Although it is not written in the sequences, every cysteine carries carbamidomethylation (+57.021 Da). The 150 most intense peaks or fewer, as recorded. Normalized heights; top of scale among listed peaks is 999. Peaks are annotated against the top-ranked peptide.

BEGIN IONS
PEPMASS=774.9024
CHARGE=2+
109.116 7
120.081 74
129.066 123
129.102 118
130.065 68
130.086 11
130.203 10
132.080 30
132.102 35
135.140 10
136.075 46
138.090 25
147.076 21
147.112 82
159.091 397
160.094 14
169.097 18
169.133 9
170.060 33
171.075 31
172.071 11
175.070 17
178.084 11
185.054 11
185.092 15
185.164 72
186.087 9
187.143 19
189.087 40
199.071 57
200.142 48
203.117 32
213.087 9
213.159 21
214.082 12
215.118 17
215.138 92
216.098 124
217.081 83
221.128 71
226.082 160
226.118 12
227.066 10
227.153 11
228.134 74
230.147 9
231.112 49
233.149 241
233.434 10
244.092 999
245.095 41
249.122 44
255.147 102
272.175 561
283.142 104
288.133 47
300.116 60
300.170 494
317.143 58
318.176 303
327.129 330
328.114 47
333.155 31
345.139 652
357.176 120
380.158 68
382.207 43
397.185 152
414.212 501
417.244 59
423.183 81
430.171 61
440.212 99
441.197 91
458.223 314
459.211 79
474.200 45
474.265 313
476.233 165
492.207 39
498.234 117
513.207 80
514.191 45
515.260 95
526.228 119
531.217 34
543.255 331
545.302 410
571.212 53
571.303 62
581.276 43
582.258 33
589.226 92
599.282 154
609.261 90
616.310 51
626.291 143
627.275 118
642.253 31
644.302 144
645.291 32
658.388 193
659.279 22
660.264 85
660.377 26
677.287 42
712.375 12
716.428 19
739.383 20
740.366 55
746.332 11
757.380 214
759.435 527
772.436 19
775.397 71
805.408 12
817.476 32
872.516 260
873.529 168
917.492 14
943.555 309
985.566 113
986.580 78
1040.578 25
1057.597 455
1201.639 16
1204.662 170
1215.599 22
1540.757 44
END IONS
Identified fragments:
m/z 147.11: y1+
m/z 318.18: y3+
m/z 417.24: y4+
m/z 474.27: y5+
m/z 545.30: y6+
m/z 658.39: y7+
m/z 759.44: y8+
m/z 872.52: y9+
m/z 943.56: y10+
m/z 1057.60: y11+
m/z 1204.66: y12+
m/z 129.07: b2+
m/z 244.09: b3+
m/z 345.14: b4+
m/z 492.21: b5+
m/z 677.29: b7+
m/z 129.10: y1-H2O+
m/z 130.09: y1-NH3+
m/z 1040.58: y11-NH3+
m/z 226.08: b3-H2O+
m/z 327.13: b4-H2O+
m/z 474.20: b5-H2O+
m/z 589.23: b6-NH3+
m/z 659.28: b7-H2O+
m/z 660.26: b7-NH3+
m/z 216.10: a3+
m/z 317.14: a4+
m/z 172.07: int GN
m/z 186.09: int NA
m/z 187.14: int LT-CO
m/z 189.09: int DT-CO
m/z 199.07: int DT-H2O
m/z 215.14: int LT
m/z 217.08: int DT
m/z 221.13: int TF-CO
m/z 228.13: int AGV
m/z 231.11: int TF-H2O
m/z 249.12: int TF
m/z 333.16: int FNA
m/z 120.08: F immonium
m/z 245.10: b3+ isotope
Proposed sequence: GADTFNALTIAGVGNK [0.99]
Mods: none | Molecular formula: C67H109N19O23 | Calculated mass: 1547.7944 Da | Intensity explained: 48% | Backbone bonds with an ion: 13 of 15 | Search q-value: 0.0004 | Species: Flavobacterium johnsoniae

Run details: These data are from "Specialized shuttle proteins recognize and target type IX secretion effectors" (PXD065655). Sampled organism(s): Flavobacterium johnsoniae. Conditions of this sample: strain: CJ1827 (streptomycin-resistant derivative of ATCC 17061); material: cell lysate; medium: Casitone Yeast Extract (CYE); extract: anti-GFP co-immunoprecipitation after DSSO cross-linking. Digest: trypsin. Instrument | Q Exactive Plus. Multiply charged fragments may be listed at their singly charged m/z, since the data were charge-deconvoluted.